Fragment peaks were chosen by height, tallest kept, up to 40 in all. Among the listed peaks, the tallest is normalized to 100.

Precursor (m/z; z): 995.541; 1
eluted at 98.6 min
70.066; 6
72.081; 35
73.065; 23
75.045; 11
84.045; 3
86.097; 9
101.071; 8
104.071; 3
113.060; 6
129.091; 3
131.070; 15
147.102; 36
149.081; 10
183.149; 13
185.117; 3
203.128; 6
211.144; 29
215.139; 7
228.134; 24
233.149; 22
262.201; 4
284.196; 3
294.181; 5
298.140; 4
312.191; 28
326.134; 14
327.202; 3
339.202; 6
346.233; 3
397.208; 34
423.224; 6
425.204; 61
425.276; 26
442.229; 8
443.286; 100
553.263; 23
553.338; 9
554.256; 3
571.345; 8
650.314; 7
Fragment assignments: y2 = 233.149, y3 = 346.233, y4 = 443.286, y5 = 571.345, b3 = 326.134, b4 = 425.204, b5 = 553.263, b6 = 650.314, y2-H2O = 215.139, y4-H2O = 425.276, y5-H2O = 553.338, a1 = 84.045, a3 = 298.140, a4 = 397.208, int. PL-CO = 183.149, int. PL = 211.144, int. VQ = 228.134, int. PLT-H2O = 294.181, int. PLT = 312.191, int. VVQ = 327.202, int. QPL = 339.202, int. DVVQ = 442.229, imm(P) = 70.066, imm(V) = 72.081, imm(L/I) = 86.097, imm(Q) = 101.071
Proposed sequence: [Gln->pyro-Glu]-QDVVQPLTL
Probability: 99%
Monoisotopic mass: 994.5335 Da
Matched intensity: 79%
Backbone bonds with an ion: 5 of 8
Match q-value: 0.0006
Measured neutral mass: 994.534 Da
Residues whose order the peaks leave open: Q1-V3, T8-L9

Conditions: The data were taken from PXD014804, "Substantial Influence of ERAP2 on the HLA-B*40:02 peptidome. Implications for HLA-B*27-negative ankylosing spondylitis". Taxonomy: Homo sapiens. Sample details: strain: HMy2.C1R transfected with HLA-B*40:02; material: B lymphoblastoid cells; extract: HLA class I-bound peptides (W6/32 immunoaffinity, acid elution). Peptides analyzed as is, no protease digest. Setup: Q Exactive, HCD.